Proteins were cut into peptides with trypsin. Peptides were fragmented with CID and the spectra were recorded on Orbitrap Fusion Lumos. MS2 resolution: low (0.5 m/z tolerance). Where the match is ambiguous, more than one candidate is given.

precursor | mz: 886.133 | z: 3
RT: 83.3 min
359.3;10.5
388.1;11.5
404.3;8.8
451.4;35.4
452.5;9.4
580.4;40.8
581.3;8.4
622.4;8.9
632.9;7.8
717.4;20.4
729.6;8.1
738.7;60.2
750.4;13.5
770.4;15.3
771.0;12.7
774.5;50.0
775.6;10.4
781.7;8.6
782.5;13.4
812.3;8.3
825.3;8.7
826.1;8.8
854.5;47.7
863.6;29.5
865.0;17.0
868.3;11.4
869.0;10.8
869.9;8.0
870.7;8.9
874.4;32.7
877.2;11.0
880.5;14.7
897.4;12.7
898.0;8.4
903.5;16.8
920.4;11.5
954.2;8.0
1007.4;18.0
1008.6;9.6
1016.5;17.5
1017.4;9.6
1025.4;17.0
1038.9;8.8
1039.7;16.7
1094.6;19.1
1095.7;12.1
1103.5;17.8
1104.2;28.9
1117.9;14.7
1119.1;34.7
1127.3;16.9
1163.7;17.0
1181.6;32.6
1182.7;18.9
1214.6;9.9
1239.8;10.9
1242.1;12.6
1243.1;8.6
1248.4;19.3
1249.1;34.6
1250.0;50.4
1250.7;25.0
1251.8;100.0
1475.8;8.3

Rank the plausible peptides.
[TMTpro]-VW[Dioxidation]QLGSSSPNFTLEGHEK[TMTpro]
Probability correct: 0.90

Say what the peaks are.
738.7 y10++, 774.5 y4, 580.4 y2, 451.4 y1, 1181.6 b8, 863.6 b4, 717.4 y3, 1094.6 b7, 1182.7 b8 13C, 1007.4 b6, 1103.5 b17++, 1016.5 y6, 1163.7 b8-H2O, 1127.3 y17++, 903.5 y5, 770.4 b11++, 750.4 b3, 897.4 y14++, 1095.7 b7 13C, 920.4 b5, 869.0 y13++, 359.3 y3++, 775.6 y4 13C, 1008.6 b6 13C, 1017.4 y6 13C, 452.5 y1 13C, 622.4 b2, 404.3 b1, 1038.9 b16++, 825.3 y12++, 581.3 y2 13C, 1475.8 y10, 954.2 y15++, 632.9 y8++

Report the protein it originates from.
Coatomer subunit beta' (COPB2, P35606), residues 169 to 186.

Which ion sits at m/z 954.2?
The peak at m/z 954.2 comes from y15++, that is, the last 15 residues (LGSSSPNFTLEGHEK), charge 2+.

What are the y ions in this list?
y1, y2, y3, y4, y5, y6, y8, y10, y12, y13, y14, y15 and y17.